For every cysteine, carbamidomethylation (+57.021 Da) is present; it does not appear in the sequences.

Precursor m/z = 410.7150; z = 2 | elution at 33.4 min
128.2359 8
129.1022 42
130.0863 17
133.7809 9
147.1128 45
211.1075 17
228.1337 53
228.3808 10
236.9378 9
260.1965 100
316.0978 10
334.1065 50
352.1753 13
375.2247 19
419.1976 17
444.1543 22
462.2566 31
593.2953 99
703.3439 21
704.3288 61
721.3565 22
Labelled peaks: y1 +K 147.1128 | y2 +I 260.1965 | y3 +D 375.2247 | y4 +S 462.2566 | y5 +M 593.2953 | y6 +Q 721.3565 | b2 +VQ 228.1337 | y1-H2O 129.1022 | y1-NH3 130.0863 | y6-H2O 703.3439 | y6-NH3 704.3288 | y6-H2O(2+) 352.1753 | b2-NH3 211.1075 | internal-MSD-H2O 316.0978 | internal-MSD 334.1065
Proposed sequence: VQMSDIK
Confidence: confident, 99%
Other candidates: none
PTMs: none; Chemical formula: C34H61N9O12S; Calculated mass: 819.4160 Da; Precursor mass error: -0.7 ppm; Matched intensity: 89%; Cleavages seen: 6 of 6; Measured neutral mass: 819.415 Da

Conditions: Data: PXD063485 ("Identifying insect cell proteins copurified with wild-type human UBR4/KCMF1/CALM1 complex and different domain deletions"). The sample was prepared from Trichoplusia ni. Sample details: strain: High Five cells; material: purified recombinant human UBR4/KCMF1/CALM1 complex with copurified insect proteins; extract: HisTrap affinity and size-exclusion purification. Peptides were generated by digestion with trypsin. The mass spectrometer used was Orbitrap Exploris 480, with HCD as the fragmentation method.